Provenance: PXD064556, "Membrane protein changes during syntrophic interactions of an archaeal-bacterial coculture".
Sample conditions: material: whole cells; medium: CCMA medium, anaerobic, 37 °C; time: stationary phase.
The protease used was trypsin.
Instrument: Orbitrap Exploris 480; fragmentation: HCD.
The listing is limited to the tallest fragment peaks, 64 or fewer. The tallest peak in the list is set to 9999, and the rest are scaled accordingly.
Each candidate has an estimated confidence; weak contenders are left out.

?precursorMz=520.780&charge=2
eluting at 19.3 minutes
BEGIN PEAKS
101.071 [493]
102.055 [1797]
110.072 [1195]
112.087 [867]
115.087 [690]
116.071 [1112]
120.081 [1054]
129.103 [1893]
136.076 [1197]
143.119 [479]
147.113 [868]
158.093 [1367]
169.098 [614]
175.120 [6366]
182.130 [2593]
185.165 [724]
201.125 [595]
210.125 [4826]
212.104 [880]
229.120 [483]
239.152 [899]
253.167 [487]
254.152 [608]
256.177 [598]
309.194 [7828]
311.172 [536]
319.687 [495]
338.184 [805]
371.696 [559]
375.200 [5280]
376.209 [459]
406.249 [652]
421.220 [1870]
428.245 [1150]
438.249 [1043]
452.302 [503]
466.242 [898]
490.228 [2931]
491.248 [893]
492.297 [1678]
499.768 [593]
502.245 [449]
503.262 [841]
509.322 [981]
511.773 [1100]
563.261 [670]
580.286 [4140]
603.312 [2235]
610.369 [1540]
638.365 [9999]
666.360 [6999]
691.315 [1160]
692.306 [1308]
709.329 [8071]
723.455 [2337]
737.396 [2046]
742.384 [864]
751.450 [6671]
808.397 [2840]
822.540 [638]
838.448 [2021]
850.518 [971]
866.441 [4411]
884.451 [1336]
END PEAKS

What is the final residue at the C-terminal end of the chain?
Arginine, symbol R.

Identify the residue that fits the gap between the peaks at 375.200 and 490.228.
The residue mass of aspartate (D) is 115.027, which matches the gap of 115.028.

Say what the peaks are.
{"175.120": "y1 +R", "375.200": "y3 +AE", "490.228": "y4 +D", "603.312": "y5 +I", "438.249": "b4", "666.360": "b6 +ID", "737.396": "b7 +A", "866.441": "b8 +E", "158.093": "y1-NH3", "742.384": "y6-NH3", "371.696": "y6-NH3++", "421.220": "b4-NH3", "254.152": "a3", "838.448": "a8", "511.773": "prec-H2O++", "101.071": "immonium Q", "102.055": "immonium E", "112.087": "immonium R-NH3"}

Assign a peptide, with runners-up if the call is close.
{"(-17.03)-QGLRIDAER": "99%"}
Probably co-isolated: VRPVGELVENQYR (3+, m/z 520.29): b2 256.177, y2 338.184, b4 452.302, y3 466.242, b5 509.322, y4 580.286, b6 638.365, y5 709.329, b7 751.450, y6 808.397, b8 850.518